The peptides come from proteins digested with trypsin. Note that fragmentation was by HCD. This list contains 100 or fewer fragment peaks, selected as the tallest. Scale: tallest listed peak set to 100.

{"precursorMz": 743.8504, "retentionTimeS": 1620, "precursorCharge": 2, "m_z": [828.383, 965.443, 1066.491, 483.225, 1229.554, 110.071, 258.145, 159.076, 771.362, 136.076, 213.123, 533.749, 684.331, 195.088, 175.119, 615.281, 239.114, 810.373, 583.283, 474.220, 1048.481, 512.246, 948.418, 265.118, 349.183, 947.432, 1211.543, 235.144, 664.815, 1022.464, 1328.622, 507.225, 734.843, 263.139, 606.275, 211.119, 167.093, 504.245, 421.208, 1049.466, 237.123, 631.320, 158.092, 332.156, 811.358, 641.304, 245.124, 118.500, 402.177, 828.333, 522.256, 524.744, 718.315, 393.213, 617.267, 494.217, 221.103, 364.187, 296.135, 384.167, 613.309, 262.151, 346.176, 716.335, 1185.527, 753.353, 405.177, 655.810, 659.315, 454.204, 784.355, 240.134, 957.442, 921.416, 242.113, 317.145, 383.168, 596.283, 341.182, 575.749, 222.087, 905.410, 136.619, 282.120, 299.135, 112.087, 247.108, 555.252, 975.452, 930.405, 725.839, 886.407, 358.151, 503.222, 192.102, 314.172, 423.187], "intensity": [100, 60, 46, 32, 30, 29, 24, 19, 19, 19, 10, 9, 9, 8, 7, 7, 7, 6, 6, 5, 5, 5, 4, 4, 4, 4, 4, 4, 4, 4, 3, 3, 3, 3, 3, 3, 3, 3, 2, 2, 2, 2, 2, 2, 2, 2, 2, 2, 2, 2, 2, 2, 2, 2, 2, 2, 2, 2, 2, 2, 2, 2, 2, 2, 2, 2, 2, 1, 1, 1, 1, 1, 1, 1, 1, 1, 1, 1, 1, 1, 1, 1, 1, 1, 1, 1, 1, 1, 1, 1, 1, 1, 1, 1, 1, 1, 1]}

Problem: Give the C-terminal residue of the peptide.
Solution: Arginine, written R.

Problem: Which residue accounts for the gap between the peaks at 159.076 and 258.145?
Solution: The gap comes to 99.069. The residue that fits is valine (V), residue mass 99.068.

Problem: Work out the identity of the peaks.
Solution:
175.12  y1
262.15  y2
349.18  y3
512.25  y4
583.28  y5
684.33  y6
771.36  y7
828.38  y8
965.44  y9
483.23  y9 2+
1066.49  y10
533.75  y10 2+
1229.55  y11
615.28  y11 2+
1328.62  y12
664.82  y12 2+
159.08  b2
258.15  b3
421.21  b4
522.26  b5
659.32  b6
716.34  b7
975.45  b10
158.09  y1-NH3
245.12  y2-NH3
332.16  y3-NH3
753.35  y7-H2O
810.37  y8-H2O
811.36  y8-NH3
947.43  y9-H2O
948.42  y9-NH3
474.22  y9-H2O 2+
1048.48  y10-H2O
1049.47  y10-NH3
524.74  y10-H2O 2+
1211.54  y11-H2O
606.28  y11-H2O 2+
655.81  y12-H2O 2+
240.13  b3-H2O
504.25  b5-H2O
641.30  b6-H2O
886.41  b9-H2O
957.44  b10-H2O
393.21  a4
631.32  a6
734.84  p-H2O 2+
167.09  internal HG-CO
195.09  internal HG
211.12  internal TH-CO
221.10  internal TH-H2O
235.14  internal VY-CO
237.12  internal YT-CO
239.11  internal TH
247.11  internal YT-H2O
263.14  internal VY
265.12  internal YT
282.12  internal HGS
296.14  internal THG
317.15  internal GSTA
346.18  internal VYT-H2O
364.19  internal VYT
383.17  internal THGS
384.17  internal YTH-H2O
402.18  internal YTH
423.19  internal STAY
110.07  imm H
112.09  imm R-NH3
136.08  imm Y

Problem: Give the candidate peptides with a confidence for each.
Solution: SAVYTHGSTAYSSR 0.99

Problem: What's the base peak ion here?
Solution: Identity of m/z 828.383: y8 - the last 8 residues (GSTAYSSR), charge 1+.

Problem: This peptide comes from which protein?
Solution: Myomesin-1 (Myom1, Q62234, Mus musculus), residues 36 to 49.

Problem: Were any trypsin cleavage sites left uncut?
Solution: It has none.

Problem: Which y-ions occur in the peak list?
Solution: y1, y2, y3, y4, y5, y6, y7, y8, y9, y10, y11 and y12.